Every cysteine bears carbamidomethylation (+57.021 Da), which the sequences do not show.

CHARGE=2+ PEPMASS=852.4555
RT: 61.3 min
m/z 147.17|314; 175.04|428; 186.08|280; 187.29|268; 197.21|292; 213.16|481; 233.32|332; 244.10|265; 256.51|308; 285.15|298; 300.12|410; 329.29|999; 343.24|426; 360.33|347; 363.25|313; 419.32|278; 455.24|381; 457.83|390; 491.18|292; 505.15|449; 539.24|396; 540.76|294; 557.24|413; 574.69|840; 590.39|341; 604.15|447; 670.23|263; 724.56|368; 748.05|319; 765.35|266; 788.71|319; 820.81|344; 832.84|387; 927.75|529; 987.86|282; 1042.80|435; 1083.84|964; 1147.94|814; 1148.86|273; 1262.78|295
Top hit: VNDLDPYVGKPLM(+15.99)VK
Conf.: 90%
Modified residues: oxidation on M13
Theoretical neutral mass: 1702.8964 Da
Intensity explained: 32%
Bond coverage: 5 of 14
Protein match: Small ribosomal subunit protein bS1 (DR_1983, Q9RSY6)
Position in protein: 247-261
Residues the ladder does not order: V1-D3, P6-V8, G9-V14
Fragment annotation: 147.17 (y1), 788.71 (y7), 1147.94 (y10), 574.69 (y10++), 1262.78 (y11), 329.29 (b3), 557.24 (b5), 197.21 (b2-NH3), 539.24 (b5-H2O), 186.08 (a2), 1148.86 (y10 isotope)

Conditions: Sample origin: Deinococcus radiodurans R1 = ATCC 13939 = DSM 20539. Experimental condition: strain: R1 (ATCC 13939); material: whole-cell lysate; genotype: wild type; treatment: 8-oxoG-modified RNA bait; medium: TGY; time: harvested at OD600 0.8; extract: RNA affinity pull-down eluate. Digestion was done with trypsin. Acquired with HCD fragmentation. Fragment tolerance: 0.5 m/z.